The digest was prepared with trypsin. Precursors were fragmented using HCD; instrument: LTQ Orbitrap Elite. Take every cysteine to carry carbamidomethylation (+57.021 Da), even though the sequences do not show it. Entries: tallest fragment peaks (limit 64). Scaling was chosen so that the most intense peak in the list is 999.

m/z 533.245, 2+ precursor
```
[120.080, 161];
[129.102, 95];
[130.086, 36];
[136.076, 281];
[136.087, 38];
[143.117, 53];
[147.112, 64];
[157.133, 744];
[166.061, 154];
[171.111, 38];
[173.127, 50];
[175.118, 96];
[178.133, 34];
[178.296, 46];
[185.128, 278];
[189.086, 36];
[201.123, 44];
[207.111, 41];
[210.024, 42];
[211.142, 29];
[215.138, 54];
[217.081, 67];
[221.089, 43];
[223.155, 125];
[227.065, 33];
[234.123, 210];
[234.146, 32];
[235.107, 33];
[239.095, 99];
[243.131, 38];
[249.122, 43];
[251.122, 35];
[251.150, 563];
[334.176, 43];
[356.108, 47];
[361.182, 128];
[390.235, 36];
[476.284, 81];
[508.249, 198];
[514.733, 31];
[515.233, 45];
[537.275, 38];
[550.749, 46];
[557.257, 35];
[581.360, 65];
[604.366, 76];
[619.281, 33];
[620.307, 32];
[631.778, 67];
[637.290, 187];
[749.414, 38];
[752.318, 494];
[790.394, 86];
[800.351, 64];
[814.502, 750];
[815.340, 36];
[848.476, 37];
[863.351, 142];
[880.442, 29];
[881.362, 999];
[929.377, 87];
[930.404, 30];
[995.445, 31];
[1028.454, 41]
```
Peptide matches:
#1 ALEDEFGER, 99%
Modifications: none
Calculated monoisotopic mass: 1064.4775 Da
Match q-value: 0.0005
Order taken from the database: A1-L2, G7-E8
Peak assignments: imm F = 120.08, a2 = 157.13, y1 = 175.12, b2 = 185.13, int LE-CO = 215.14, int LE = 243.13, y3 = 361.18, y4 = 508.25, y5-H2O = 619.28, y5 = 637.29, y6 = 752.32, y7-H2O = 863.35, y7 = 881.36